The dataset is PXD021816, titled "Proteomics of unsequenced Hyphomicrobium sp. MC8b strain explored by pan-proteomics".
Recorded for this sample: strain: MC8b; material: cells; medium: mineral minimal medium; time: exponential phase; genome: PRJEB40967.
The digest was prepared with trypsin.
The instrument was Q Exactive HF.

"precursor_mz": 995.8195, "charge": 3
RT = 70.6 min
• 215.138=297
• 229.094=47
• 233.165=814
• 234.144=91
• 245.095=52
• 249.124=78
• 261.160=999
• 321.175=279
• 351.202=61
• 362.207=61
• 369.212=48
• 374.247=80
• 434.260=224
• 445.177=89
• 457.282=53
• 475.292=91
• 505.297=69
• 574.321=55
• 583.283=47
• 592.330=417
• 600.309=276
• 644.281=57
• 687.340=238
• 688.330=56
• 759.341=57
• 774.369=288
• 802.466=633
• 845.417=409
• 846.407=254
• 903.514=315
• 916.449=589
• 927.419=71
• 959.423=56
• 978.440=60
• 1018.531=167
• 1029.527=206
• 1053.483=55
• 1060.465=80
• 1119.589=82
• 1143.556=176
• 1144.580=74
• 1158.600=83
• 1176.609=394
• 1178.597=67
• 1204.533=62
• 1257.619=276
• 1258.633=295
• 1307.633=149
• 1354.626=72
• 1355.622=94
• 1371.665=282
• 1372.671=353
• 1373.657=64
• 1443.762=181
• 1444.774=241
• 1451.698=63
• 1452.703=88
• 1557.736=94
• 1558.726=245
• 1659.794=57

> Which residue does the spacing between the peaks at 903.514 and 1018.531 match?
Between the peaks lies a gap of 115.017, matching aspartate (D), for which the residue mass is 115.027.

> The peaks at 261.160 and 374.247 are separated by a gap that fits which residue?
Delta = 113.087; match: leucine or isoleucine (L/I) (residue mass 113.084).

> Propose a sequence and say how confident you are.
FLLTPM(ox)AEKGEEATGSMGTDTPISALSSK
Confidence: 0.98

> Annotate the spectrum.
y2 at 234.144; y3 at 321.175; y4 at 434.260; y5 at 505.297; y6 at 592.330; y8 at 802.466; y9 at 903.514; y10 at 1018.531; y11 at 1119.589; y12 at 1176.609; y15 at 1451.698; b2 at 261.160; b3 at 374.247; b4 at 475.292; y6-H2O at 574.321; y12-H2O at 1158.600; y27-NH3(2+) at 1354.626; b4-H2O at 457.282; a2 at 233.165; int(LT) at 215.138; int(PM(ox)) at 245.095; int(PISA) at 369.212; int(PM(ox)AE) at 445.177; y15 13C at 1452.703

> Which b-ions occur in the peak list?
b2, b3 and b4.